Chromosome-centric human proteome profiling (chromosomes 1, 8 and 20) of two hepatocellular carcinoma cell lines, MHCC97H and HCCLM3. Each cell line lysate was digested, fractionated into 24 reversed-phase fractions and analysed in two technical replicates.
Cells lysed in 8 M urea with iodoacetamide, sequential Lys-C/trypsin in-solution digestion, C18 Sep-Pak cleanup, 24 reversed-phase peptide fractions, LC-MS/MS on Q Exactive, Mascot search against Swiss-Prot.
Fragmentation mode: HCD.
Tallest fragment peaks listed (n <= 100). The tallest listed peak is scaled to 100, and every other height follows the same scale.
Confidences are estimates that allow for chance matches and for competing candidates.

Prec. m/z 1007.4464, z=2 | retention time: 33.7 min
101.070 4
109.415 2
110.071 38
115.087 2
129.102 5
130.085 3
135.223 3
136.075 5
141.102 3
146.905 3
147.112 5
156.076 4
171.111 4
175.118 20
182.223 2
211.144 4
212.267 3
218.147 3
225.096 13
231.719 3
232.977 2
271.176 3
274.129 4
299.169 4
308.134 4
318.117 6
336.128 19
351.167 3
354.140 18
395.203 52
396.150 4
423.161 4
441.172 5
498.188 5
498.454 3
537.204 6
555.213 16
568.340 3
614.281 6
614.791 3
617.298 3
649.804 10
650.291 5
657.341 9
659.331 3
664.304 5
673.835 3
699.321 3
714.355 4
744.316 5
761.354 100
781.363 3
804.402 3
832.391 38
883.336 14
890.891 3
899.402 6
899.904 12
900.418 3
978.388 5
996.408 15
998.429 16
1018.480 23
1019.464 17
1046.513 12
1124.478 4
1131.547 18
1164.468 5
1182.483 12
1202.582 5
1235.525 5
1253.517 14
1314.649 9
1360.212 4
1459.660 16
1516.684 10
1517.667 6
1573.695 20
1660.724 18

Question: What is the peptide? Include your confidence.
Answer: ESHSGGPC(cam)ALWAPGPDGYR, 99%

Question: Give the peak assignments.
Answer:
y1 +R 175.118
y3 +GY 395.203
y6 +GPD 664.304
y7 +P 761.354
y8 +A 832.391
y9 +W 1018.480
y10 +L 1131.547
y11 +A 1202.582
y13 +PC(cam) 1459.660
y14 +G 1516.684
y15 +G 1573.695
y16 +S 1660.724
y17++ +H 899.402
b3 +ESH 354.140
b4 +S 441.172
b5 +G 498.188
b6 +G 555.213
b9 +PC(cam)A 883.336
b10 +L 996.408
b11 +W 1182.483
b12 +A 1253.517
y7-NH3 744.316
y17-NH3++ 890.891
b3-H2O 336.128
b4-H2O 423.161
b6-H2O 537.204
b10-H2O 978.388
b11-H2O 1164.468
b12-H2O 1235.525
parent-H2O++ 998.429
internal-SH 225.096
internal-PC(cam)ALWA 699.321
immonium H 110.071
immonium Y 136.075
y17++ iso1 899.904